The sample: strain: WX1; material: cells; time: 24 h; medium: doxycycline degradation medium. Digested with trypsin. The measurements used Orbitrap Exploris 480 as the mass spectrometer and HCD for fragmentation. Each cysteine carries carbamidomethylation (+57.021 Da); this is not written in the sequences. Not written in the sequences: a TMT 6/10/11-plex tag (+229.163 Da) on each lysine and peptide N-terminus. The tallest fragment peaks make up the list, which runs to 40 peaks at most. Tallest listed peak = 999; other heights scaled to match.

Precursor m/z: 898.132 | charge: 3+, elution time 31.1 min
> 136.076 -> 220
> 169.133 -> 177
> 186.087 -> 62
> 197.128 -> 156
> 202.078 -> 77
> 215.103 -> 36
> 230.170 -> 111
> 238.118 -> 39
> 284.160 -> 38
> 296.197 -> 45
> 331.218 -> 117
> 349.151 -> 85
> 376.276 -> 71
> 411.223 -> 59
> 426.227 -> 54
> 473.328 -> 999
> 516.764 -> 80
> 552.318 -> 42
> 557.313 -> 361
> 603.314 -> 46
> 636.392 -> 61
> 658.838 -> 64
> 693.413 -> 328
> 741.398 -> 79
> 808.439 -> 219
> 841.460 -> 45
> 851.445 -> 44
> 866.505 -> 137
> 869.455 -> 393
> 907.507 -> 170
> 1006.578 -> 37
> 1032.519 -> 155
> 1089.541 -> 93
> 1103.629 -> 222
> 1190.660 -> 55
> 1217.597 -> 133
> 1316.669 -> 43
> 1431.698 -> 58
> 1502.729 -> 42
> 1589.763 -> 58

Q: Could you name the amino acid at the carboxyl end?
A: Lysine, K.

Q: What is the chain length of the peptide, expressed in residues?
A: 21 residues.

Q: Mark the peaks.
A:
376.276 y1 +K
473.328 y2 +P
636.392 y3 +Y
693.413 y4 +G
808.439 y5 +N[Deamidated]
907.507 y6 +V
1006.578 y7 +V
1103.629 y8 +P
552.318 y8²⁺
1190.660 y9 +S
331.218 b1 +T
557.313 b3 +PE
741.398 b5 +PS
869.455 b6 +Q
1032.519 b7 +Y
1089.541 b8 +G
1217.597 b9 +Q
1316.669 b10 +V
1431.698 b11 +D
1502.729 b12 +A
1589.763 b13 +S
851.445 b6-H2O
841.460 a6
169.133 int PV-CO
186.087 int GQ
197.128 int PV
215.103 int VD
284.160 int SPV
296.197 int PVV
349.151 int QYG
411.223 int PVVN[Deamidated]
136.076 imm Y
230.170 cleaved tag

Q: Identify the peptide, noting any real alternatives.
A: TPEPSQYGQVDASPVVN[Deamidated]GYPK
Conf.: almost certain, 99%